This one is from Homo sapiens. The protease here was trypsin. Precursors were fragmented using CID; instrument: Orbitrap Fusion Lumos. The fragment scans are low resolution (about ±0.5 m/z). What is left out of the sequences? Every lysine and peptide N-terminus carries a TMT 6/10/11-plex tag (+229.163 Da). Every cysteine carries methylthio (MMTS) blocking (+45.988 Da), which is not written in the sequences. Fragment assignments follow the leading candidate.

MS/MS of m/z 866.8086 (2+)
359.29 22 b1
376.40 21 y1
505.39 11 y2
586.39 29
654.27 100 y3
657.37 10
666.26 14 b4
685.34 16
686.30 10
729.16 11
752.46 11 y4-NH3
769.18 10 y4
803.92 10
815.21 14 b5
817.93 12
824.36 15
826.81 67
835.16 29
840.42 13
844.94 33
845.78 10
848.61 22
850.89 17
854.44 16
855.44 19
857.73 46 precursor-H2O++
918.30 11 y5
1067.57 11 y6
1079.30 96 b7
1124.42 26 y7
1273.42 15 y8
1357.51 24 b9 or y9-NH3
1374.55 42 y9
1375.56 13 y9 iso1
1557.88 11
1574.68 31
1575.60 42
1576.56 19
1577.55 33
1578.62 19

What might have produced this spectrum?
ETCGCCDCEK (confidence 99%)

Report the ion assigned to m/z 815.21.
The signal at m/z 815.21 is annotated b5: the first 5 residues (ETCGC), charge 1+.